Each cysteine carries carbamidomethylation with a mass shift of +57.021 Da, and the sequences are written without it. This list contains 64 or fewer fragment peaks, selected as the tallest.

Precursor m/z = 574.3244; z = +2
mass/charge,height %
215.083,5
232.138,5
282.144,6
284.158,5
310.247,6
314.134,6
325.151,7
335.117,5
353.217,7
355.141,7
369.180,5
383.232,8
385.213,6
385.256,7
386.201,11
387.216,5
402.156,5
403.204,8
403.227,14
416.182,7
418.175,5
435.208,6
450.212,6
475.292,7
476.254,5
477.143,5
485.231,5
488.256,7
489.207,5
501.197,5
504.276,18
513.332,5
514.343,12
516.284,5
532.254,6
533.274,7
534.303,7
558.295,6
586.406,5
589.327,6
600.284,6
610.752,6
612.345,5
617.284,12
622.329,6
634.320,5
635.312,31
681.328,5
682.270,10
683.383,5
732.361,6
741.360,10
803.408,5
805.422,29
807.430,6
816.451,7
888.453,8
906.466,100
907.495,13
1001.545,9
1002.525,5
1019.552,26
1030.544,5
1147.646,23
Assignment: KITGIMTQGAK
Estimated confidence: 99%
Elemental formula: C49H90N14O15S; Theoretical neutral mass: 1146.6431 Da; Share of listed intensity explained: 48%; Bonds covered: 7 of 10; Observed mass: 1146.634 Da
Ion assignments:
mz,ion
383.232,b_4-NH3
386.201,y_4-NH3
403.227,y_4
418.175,int(MTQG)
504.276,y_5
513.332,b_5
635.312,y_6
805.422,y_8
888.453,y_9-H2O
906.466,y_9
1001.545,b_10
1002.525,y_10-NH3
1019.552,y_10
1147.646,precursor

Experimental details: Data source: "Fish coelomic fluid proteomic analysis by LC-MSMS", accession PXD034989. Digestion enzyme: trypsin. Data were collected on timsTOF Pro.